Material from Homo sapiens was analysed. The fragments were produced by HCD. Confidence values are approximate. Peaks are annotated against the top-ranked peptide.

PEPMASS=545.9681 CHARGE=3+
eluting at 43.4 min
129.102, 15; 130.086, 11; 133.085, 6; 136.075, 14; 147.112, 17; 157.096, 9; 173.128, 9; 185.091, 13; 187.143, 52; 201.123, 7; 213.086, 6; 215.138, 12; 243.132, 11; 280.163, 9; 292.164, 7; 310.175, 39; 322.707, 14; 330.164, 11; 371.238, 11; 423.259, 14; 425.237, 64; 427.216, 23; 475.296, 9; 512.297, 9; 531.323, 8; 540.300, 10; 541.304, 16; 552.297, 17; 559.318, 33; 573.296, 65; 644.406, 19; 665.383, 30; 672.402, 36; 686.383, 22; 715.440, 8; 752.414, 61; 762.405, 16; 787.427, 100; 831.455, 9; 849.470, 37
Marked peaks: y1 at 147.11 | y2 at 310.18 | y3 at 423.26 | y4 at 552.30 | y5 at 665.38 | y6 at 752.41 | y7 at 849.47 | y7²⁺ at 425.24 | b2 at 215.14 | b3 at 371.24 | b5 at 559.32 | b5²⁺ at 280.16 | b6 at 672.40 | b7 at 787.43 | y1-H2O at 129.10 | y1-NH3 at 130.09 | y2-H2O at 292.16 | y7-H2O at 831.46 | b5-H2O at 541.30 | a2 at 187.14 | a5 at 531.32 | a6 at 644.41 | internal-PS-CO at 157.10 | internal-SL-CO at 173.13 | internal-PS at 185.09 | internal-SL at 201.12 | internal-DP at 213.09 | internal-LE at 243.13 | internal-SLE at 330.16 | internal-PSLE at 427.22 | internal-PSLEI at 540.30 | imm Y at 136.08
Putative peptide: TLRTSLDPSLEIYK
Confidence in the match: confident, 99%
Chemical formula: C73H122N18O24; Monoisotopic mass: 1634.8879 Da; Precursor mass error: -3.3 ppm; Matched intensity: 83%; Protein's organism: Homo sapiens; Stretches of unproven order: T1-L2, T4-S5